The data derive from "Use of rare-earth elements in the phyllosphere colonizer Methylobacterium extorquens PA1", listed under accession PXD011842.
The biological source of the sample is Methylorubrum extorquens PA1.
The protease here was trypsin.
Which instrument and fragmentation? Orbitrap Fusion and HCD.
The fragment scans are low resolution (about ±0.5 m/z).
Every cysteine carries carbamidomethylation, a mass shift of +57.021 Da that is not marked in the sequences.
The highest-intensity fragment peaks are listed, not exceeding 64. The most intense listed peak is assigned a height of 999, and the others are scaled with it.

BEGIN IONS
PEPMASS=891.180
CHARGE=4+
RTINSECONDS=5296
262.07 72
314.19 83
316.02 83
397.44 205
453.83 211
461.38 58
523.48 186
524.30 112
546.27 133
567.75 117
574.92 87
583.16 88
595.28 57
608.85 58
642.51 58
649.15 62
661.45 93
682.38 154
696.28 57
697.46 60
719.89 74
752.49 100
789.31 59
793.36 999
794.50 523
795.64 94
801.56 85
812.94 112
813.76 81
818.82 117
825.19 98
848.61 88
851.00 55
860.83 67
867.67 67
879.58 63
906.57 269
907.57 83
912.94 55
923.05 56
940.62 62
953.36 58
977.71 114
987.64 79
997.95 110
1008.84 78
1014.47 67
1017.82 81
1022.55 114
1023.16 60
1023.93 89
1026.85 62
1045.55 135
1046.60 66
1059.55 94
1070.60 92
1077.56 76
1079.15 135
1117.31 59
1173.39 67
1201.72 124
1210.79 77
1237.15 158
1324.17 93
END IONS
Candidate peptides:
  TCIEAMAATQGGTQSLHTNALDEALALPTDFSAR - very likely, 90%
Modified residues: only the fixed ones | Molecular formula: C149H241N43O54S2 | Theoretical neutral mass: 3560.6875 Da | Cleavages seen: 11 of 33 | Stretches of unproven order: T1-C2, I3-A8, T9-Q10, G11-H17, T18-A20, D22-L25, D30-R34
Annotation: 262.07 is b2 | 397.44 is y7^2 | 453.83 is y8^2 | 595.28 is y5 | 696.28 is y6 | 793.36 is y7 | 794.50 is y7+i | 848.61 is b8 | 879.58 is b17^2 | 906.57 is y8 | 907.57 is y8+i | 977.71 is y9 | 1022.55 is b20^2 | 1059.55 is b10-H2O | 1077.56 is b10 | 1079.15 is b21^2